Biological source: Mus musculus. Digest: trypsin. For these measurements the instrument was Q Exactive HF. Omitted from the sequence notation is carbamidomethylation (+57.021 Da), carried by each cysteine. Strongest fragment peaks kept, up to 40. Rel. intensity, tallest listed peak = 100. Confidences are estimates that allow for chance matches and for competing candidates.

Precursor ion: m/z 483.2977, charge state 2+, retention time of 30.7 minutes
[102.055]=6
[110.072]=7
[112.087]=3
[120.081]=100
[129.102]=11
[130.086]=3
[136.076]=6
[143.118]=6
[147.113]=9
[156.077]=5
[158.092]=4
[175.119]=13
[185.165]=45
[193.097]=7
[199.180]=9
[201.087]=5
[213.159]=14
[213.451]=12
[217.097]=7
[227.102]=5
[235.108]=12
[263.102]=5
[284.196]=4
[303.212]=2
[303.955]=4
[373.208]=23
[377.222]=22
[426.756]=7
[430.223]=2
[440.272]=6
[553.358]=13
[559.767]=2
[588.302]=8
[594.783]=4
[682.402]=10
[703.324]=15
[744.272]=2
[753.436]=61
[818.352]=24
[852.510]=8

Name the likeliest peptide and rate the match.
LVAELHKR
Est. probability: 0.99

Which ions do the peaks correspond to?
imm E at 102.055, imm H at 110.072, imm R-NH3 at 112.087, y1-NH3 at 158.092, y1 at 175.119, a2 at 185.165, AE internal at 201.087, b2 at 213.159, b3 at 284.196, y2 at 303.212, y6(2+) at 377.222, y7(2+) at 426.756, y3 at 440.272, y4 at 553.358, y5 at 682.402, y6 at 753.436, y7 at 852.510